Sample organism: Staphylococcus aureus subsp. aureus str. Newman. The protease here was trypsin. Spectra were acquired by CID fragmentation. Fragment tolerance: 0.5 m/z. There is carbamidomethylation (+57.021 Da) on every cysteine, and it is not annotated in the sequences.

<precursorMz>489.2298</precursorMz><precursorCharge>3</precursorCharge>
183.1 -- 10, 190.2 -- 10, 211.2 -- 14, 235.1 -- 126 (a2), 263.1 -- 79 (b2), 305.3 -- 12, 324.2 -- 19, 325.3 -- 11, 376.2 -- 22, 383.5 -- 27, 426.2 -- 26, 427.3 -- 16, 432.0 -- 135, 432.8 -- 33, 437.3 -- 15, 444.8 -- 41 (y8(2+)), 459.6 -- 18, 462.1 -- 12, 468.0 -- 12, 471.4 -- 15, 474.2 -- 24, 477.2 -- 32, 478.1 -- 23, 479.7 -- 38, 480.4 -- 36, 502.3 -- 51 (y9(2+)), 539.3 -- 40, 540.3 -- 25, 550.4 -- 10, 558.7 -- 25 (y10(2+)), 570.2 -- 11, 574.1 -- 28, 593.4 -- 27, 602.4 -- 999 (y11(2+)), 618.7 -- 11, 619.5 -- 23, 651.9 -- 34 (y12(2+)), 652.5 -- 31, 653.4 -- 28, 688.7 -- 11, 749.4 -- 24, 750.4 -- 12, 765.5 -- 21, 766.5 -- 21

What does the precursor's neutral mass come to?
It comes to 1464.668 Da, via (m/z − 1.00728) × 3.

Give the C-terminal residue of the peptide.
That is arginine (R).

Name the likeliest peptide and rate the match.
YVSIDGGM[Oxidation]SDHIR
P(correct): 99%

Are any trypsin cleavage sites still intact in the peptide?
None present.

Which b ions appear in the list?
b2.

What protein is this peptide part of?
Diaminopimelate decarboxylase (lysA, A0A0H3KCP4), residues 307 to 319.